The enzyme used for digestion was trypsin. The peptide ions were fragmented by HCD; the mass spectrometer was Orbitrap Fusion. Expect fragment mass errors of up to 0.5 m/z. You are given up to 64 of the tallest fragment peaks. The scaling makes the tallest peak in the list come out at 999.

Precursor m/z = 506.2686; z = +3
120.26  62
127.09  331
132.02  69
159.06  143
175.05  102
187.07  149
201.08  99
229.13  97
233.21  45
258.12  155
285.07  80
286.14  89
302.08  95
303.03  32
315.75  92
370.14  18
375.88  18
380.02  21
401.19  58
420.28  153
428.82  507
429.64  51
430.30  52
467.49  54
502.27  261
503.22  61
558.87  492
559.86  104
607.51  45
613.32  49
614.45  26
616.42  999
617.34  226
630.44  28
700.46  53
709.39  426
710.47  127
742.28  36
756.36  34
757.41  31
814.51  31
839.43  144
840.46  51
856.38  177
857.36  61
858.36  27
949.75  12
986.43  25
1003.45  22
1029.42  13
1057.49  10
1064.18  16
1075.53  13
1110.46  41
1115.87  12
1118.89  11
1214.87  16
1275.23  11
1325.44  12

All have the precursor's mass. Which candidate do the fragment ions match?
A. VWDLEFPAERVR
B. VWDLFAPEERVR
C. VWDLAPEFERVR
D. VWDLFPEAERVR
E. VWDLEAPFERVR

VWDLFPEAERVR (D).

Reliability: very high
Fragment matches: 120.26 -> imm. F, 159.06 -> imm. W, 175.05 -> y1, 201.08 -> b3²⁺, 258.12 -> a2, 286.14 -> b2, 315.75 -> y5²⁺, 401.19 -> b3, 428.82 -> y7²⁺, 430.30 -> y3, 502.27 -> y8²⁺, 558.87 -> y9²⁺, 616.42 -> y10²⁺, 630.44 -> y5, 700.46 -> y11-H2O²⁺, 709.39 -> y11²⁺, 742.28 -> y6-NH3, 839.43 -> y7-NH3, 840.46 -> y7-NH3 M+1, 856.38 -> y7, 857.36 -> y7 M+1, 986.43 -> y8-NH3, 1003.45 -> y8